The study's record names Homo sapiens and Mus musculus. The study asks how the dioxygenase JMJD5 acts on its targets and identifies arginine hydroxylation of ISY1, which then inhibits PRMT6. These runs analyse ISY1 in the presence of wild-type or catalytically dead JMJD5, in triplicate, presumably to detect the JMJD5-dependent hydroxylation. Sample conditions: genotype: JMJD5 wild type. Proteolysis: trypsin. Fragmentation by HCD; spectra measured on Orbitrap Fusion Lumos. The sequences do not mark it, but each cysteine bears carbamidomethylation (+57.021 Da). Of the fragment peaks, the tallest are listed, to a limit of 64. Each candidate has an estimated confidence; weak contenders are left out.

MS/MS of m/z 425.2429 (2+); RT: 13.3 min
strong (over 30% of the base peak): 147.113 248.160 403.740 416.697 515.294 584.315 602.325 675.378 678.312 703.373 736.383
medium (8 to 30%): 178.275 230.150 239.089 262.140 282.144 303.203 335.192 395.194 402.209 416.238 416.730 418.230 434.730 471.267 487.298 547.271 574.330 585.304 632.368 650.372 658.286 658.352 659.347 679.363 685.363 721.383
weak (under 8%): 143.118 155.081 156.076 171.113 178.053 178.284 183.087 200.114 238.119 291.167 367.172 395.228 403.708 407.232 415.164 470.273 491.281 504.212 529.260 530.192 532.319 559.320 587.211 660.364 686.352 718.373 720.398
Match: (carb)-RTTLSTK
How sure: 0.90
Mods: carbamylation on the N-terminus
Error: -0.4 ppm
Intensity explained: 52%
Bonds covered: 5 of 6
Residues the ladder does not order: none
Matched peaks:
147.113,y1 +K
248.160,y2 +T
335.192,y3 +S
650.372,y6 +TTL
200.114,b1 +(carb)-R
402.209,b3 +TT
515.294,b4 +L
602.325,b5 +S
703.373,b6 +T
230.150,y2-H2O
584.315,b5-H2O
585.304,b5-NH3
685.363,b6-H2O
686.352,b6-NH3
487.298,a4
574.330,a5
675.378,a6
416.238,parent-H2O^2
416.730,parent-NH3^2